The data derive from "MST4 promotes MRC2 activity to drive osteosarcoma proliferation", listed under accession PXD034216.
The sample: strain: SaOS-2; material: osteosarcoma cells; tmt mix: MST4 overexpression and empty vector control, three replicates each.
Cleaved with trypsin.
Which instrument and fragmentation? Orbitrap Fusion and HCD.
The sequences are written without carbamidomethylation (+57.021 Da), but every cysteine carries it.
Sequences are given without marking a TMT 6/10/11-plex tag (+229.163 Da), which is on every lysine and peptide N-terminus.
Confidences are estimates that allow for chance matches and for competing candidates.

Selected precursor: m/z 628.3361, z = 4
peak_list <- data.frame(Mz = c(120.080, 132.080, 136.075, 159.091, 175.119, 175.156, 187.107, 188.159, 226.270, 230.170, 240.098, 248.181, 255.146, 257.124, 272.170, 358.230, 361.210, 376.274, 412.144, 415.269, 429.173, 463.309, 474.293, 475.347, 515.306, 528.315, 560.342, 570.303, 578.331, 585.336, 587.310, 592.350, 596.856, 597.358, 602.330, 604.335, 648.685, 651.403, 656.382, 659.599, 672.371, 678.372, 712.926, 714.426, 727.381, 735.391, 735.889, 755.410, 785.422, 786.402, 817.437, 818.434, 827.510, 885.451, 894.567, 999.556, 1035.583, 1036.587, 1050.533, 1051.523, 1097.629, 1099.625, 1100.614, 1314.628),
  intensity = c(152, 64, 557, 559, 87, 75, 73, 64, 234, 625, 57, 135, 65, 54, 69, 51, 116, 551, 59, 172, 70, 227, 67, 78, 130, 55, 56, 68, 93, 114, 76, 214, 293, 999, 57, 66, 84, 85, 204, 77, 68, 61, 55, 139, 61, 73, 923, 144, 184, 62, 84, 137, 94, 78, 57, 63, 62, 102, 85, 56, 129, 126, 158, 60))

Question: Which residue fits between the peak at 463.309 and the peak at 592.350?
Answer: The match is glutamate (E): gap 129.041, residue mass 129.043.

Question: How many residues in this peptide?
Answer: Residues: 14.

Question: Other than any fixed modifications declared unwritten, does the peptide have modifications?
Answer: No, none.

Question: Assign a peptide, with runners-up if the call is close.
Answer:
1. QNKPENWDVWYESK, 99%

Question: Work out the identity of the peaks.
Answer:
b8(2+) 735.889
tag ion 230.170
immonium W 159.091
immonium Y 136.075
y1 376.274
y2 463.309
y3 592.350
b9(2+) 785.422
b3(2+) 415.269
y4 755.410
b6(2+) 585.336
b7(2+) 678.372
b8-NH3(2+) 727.381
b5(2+) 528.315
b1 358.230